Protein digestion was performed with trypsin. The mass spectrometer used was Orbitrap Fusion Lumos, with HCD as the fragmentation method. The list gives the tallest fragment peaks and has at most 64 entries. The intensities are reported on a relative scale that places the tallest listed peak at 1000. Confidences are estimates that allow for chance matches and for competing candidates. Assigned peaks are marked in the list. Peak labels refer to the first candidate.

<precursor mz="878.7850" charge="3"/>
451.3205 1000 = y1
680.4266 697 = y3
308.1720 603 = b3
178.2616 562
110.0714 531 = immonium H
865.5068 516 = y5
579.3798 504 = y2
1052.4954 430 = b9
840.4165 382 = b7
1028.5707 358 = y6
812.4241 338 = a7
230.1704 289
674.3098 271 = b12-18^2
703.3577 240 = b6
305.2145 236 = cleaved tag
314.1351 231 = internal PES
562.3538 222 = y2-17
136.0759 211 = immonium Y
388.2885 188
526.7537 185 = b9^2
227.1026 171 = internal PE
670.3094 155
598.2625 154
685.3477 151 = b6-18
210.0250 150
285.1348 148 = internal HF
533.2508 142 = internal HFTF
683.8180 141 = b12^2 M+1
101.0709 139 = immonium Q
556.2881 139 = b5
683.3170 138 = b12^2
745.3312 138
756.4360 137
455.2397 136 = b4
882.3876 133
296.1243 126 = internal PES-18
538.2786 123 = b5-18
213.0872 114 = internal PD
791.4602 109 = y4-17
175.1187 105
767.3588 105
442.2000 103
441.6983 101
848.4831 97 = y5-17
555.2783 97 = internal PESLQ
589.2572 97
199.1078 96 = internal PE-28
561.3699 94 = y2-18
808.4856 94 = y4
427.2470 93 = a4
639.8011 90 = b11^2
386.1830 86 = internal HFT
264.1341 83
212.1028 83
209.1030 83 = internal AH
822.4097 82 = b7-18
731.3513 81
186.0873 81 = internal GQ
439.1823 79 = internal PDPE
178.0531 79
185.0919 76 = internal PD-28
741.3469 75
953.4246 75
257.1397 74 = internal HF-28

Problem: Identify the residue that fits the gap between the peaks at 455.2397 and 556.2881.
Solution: For a gap of 101.0484, the match is threonine (T), with residue mass 101.0477.

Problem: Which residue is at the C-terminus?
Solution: Lysine, i.e. K.

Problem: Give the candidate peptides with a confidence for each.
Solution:
1) VAHFTFHPDPESLQYGQTQK[+304.2071] 99%

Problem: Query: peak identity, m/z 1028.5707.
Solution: You are looking at y6 at m/z 1028.5707, which corresponds to the last 6 residues (YGQTQK), charge 1+.

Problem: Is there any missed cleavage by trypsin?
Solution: None.